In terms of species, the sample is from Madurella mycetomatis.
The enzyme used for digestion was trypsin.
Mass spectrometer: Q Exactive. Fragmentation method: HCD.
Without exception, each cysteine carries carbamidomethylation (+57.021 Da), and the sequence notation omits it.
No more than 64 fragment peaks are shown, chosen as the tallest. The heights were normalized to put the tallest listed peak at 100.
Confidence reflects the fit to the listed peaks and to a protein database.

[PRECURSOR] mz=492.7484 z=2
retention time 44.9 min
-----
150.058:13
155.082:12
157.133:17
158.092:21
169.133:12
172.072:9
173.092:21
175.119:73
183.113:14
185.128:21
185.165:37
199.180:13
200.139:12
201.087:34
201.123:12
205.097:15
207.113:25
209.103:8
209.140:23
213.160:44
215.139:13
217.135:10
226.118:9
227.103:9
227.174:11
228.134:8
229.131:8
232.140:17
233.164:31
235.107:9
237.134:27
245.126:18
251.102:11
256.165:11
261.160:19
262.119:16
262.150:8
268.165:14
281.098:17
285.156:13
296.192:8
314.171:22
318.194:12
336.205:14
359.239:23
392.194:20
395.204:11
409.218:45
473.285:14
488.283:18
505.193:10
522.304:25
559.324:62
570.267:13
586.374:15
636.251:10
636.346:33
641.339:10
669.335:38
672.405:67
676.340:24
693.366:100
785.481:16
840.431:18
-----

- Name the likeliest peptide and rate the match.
  GSFGNIFSR, very strong

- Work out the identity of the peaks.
  y1-NH3 at 158.092 | y1 at 175.119 | y2-NH3 at 245.126 | y2 at 262.150 | int. GNI at 285.156 | y3-NH3 at 392.194 | y3 at 409.218 | y4 at 522.304 | y5 at 636.346 | y6-NH3 at 676.340 | y6 at 693.366 | y7 at 840.431

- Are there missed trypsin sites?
  No missed sites.